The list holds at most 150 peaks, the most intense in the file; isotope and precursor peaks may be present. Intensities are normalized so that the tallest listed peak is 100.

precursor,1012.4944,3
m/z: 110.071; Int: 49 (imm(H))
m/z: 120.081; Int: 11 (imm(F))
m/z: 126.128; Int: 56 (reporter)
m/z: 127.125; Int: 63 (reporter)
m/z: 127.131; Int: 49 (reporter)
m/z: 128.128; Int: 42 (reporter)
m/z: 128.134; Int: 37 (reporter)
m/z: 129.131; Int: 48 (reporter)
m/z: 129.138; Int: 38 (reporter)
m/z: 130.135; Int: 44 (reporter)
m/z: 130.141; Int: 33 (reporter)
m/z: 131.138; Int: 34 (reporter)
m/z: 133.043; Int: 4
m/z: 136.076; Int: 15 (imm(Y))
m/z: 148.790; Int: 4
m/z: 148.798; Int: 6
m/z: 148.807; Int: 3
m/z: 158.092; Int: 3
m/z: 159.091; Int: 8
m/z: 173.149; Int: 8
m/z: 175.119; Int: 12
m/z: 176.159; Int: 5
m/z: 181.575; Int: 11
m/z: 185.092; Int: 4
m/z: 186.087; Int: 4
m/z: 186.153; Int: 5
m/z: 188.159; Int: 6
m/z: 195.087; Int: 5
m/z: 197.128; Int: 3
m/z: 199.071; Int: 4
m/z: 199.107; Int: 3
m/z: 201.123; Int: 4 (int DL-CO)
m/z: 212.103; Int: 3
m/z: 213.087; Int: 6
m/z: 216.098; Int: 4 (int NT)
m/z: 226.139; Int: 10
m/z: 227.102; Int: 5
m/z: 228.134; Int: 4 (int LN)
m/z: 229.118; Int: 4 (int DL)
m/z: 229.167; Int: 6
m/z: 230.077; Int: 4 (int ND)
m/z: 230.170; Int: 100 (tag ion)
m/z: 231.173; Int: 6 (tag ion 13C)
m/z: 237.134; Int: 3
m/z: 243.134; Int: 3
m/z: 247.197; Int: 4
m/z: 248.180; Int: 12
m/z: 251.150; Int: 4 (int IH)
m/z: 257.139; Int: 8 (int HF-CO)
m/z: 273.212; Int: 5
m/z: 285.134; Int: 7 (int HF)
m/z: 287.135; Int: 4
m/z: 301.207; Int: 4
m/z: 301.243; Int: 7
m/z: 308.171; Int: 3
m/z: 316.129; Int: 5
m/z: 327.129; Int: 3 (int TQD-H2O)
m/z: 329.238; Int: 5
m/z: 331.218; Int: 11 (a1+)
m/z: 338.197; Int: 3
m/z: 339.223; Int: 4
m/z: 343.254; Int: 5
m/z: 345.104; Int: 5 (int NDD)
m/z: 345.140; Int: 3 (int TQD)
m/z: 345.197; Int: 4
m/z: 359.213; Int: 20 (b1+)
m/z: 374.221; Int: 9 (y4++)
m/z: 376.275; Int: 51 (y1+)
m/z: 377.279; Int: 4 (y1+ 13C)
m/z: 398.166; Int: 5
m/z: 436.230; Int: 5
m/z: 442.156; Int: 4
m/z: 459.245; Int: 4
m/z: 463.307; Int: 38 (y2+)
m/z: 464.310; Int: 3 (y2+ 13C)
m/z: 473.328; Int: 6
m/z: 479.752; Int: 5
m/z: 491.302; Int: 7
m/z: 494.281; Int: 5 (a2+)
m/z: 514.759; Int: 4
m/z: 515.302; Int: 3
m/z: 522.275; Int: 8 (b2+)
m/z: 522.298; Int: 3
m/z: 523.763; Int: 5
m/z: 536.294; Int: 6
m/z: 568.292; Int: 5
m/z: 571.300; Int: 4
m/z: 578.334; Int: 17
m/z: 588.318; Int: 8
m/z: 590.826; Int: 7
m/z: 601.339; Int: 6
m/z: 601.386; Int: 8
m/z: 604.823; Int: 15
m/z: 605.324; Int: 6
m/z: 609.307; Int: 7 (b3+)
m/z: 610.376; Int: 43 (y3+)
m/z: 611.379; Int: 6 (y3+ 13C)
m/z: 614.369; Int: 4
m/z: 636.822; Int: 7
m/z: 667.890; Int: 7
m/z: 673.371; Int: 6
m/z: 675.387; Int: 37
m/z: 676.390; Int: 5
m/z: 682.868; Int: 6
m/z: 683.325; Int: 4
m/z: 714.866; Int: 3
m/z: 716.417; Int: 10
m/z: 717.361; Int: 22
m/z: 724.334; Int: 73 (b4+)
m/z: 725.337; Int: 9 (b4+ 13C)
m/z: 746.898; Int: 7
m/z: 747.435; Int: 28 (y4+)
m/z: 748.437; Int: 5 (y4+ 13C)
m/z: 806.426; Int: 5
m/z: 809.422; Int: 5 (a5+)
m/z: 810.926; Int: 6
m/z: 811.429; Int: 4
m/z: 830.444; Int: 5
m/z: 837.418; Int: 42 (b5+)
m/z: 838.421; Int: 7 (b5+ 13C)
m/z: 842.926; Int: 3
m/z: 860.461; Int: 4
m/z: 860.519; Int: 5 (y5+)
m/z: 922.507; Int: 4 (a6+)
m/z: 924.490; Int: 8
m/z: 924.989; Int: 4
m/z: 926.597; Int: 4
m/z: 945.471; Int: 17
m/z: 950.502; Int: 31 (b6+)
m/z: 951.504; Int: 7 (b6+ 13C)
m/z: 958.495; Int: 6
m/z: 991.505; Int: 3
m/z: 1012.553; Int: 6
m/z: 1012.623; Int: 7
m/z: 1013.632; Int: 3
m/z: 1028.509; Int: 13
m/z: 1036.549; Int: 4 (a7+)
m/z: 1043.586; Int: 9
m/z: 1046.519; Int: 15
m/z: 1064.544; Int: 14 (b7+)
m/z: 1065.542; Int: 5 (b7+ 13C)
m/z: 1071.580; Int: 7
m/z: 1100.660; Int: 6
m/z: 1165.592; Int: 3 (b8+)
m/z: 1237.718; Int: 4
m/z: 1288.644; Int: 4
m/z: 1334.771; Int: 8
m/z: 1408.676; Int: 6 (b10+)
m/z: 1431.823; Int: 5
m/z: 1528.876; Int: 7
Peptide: [TMT6plex]-EYSDLLNTQDM[Oxidation]YNDDLIHFSK[TMT6plex]
Probability correct: 0.99
Molecular formula: C128[13C]8H205N29[15N]2O45S
Error: -0.7 ppm
Taxon: Mus musculus
Stretches of unproven order: Q9-D10, M11-L16

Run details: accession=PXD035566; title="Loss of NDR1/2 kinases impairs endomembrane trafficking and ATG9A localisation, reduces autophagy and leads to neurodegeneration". The sample derives from Mus musculus. The sample: strain: C57BL/6J background; material: hippocampus; time: postnatal day 20; extract: total proteome (phospho-enrichment flow-through), high-pH reversed-phase fraction; tmt mix: 5 control and 5 Ndr1/2 double knockout hippocampi; fraction: high-pH fraction 4. enzyme=trypsin. Instrument: Orbitrap Eclipse; fragmentation: HCD.